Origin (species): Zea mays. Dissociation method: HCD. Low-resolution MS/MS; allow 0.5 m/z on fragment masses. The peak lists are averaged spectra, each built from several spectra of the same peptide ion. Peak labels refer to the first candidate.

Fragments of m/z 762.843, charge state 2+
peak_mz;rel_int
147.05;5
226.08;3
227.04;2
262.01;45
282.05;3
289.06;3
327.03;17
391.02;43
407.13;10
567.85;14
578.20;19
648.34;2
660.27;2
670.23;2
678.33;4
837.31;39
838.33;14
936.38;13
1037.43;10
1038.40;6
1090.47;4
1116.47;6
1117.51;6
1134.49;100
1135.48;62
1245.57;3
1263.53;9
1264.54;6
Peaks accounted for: 262.01 b2, 289.06 y2, 391.02 b3, 567.85 y10++, 578.20 y5, 670.23 b6-H2O, 837.31 y7, 838.33 y7 iso1, 936.38 y8, 1037.43 y9, 1038.40 y9 iso1, 1116.47 y10-H2O, 1134.49 y10, 1245.57 y11-H2O, 1263.53 y11, 1264.54 y11 iso1
Peptide call: M[Oxidation]NEPTVC[Carbamidomethyl]VSTTNR
Match confidence: confident
Modifications: oxidation on M1 and carbamidomethylation on C7
Elemental formula: C59H101N19O24S2